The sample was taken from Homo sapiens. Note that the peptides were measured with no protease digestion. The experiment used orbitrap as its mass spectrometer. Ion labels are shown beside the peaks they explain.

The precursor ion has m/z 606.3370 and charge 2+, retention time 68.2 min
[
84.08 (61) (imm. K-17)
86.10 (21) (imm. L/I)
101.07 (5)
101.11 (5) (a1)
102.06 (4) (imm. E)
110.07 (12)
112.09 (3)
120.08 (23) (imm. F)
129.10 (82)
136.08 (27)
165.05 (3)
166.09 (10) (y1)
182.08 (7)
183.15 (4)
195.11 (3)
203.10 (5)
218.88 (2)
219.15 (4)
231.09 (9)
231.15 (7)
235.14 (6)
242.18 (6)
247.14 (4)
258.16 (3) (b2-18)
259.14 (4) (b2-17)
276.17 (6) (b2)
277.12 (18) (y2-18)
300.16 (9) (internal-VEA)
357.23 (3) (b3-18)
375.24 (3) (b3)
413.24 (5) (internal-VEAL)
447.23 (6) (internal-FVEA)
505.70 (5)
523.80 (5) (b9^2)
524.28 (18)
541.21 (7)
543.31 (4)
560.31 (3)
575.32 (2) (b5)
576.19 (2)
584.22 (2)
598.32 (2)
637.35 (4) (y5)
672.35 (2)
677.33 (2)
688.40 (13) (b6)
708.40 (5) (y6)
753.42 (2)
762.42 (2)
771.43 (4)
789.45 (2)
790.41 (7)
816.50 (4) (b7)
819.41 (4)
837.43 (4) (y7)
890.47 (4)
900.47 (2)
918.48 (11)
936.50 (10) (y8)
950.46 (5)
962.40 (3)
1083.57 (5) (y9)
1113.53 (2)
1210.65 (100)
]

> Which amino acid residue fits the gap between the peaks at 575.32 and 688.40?
Observed difference: 113.08. Matching residue: leucine or isoleucine (L/I). Residue mass: 113.08.

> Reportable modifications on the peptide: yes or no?
No, there is none to report.

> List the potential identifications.
  KFVEALKTEF (confidence 99%)

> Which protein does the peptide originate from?
Phosphomannomutase 1 (PMM1, Q92871), residues 165 to 174.